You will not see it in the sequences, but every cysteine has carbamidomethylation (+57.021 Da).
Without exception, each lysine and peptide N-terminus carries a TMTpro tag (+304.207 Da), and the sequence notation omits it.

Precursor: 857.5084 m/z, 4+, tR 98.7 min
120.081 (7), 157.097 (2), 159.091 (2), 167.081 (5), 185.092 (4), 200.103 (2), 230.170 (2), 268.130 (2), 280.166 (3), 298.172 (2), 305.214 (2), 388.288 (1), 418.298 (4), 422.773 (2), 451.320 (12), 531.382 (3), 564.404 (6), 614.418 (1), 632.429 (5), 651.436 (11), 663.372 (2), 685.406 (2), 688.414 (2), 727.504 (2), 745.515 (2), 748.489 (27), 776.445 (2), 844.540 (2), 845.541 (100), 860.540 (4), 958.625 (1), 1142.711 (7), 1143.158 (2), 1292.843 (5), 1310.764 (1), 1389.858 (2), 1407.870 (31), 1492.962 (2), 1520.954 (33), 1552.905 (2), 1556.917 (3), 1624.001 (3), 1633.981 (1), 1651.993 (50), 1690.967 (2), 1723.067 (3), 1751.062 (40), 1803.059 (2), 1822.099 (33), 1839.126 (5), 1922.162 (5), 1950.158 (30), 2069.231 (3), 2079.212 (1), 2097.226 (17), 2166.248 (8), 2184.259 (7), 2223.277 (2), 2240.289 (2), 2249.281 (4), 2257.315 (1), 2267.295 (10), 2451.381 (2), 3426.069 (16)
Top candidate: LLTIDKDLMVAQFSTPSLPPSLK
Certainty: 0.99
Not ruled out: none in contention
Calculated mass: 3426.0029 Da; Cleavages seen: 21 of 22; Species: Rattus norvegicus; Neutral mass: 3426.004 Da
Labelled peaks:
mz,ion
451.320,y1
564.404,y2
651.436,y3
748.489,y4
845.541,y5
958.625,y6
1142.711,y8
418.298,b1
531.382,b2
632.429,b3
745.515,b4
860.540,b5
1292.843,b6
1407.870,b7
1520.954,b8
1651.993,b9
1751.062,b10
1822.099,b11
1950.158,b12
2097.226,b13
2184.259,b14
1143.158,b15^2
614.418,b3-18
727.504,b4-18
1389.858,b7-18
1633.981,b9-18
2079.212,b13-18
2166.248,b14-18
2267.295,b15-18
2451.381,b17-18
1492.962,a8
1624.001,a9
1723.067,a10
1922.162,a12
2069.231,a13
157.097,PS-28 internal
167.081,PS-18 internal
185.092,PS internal
200.103,AQ internal
776.445,IDKD internal
120.081,Imm-F
305.214,whole tag

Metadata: The sample originates from Rattus norvegicus. Experimental condition: material: hippocampus; time: aged (70 weeks old at start); tmt mix: ethanol gavage and water gavage rats; fraction: 22. Proteins were digested with trypsin. Spectra from Q Exactive HF.